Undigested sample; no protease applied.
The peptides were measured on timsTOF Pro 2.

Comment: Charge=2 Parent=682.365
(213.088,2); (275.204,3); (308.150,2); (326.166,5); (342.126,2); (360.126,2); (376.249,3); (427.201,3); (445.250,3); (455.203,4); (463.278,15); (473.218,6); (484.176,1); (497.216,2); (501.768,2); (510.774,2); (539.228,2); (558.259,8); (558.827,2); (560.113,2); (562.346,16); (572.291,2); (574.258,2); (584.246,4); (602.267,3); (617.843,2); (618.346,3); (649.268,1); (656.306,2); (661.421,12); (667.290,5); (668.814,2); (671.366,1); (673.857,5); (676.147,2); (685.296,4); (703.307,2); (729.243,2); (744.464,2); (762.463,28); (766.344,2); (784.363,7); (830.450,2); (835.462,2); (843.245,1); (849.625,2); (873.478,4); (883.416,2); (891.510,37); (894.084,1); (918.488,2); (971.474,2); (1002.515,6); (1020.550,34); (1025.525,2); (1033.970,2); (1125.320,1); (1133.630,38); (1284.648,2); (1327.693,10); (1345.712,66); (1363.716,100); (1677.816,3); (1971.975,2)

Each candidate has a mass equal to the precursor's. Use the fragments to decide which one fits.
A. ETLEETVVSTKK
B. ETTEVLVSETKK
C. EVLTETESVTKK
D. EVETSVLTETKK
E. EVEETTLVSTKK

Selected: A, ETLEETVVSTKK.

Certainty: confident
Identified fragments: {"parent": 1363.72, "y(10)": 1133.63, "y(8)": 891.51, "y(9)": 1020.55, "y(7)": 762.46, "y(5)": 562.35, "y(4)": 463.28, "y(6)": 661.42, "b(7)-H2O": 784.36, "y(9)-H2O": 1002.52, "b(4)": 473.22, "parent-NH3^2": 673.86, "b(3)-H2O": 326.17, "b(6)-H2O": 685.30, "b(4)-H2O": 455.20, "y(8)-H2O": 873.48, "b(5)-H2O": 584.25, "b(5)": 602.27, "y(3)": 376.25, "y(2)": 275.20, "b(8)-H2O": 883.42, "y(9)^2": 510.77, "y(7)-H2O": 744.46, "b(2)-H2O": 213.09, "b(6)": 703.31, "y(11)^2": 617.84, "y(9)-H2O^2": 501.77, "a(5)": 574.26}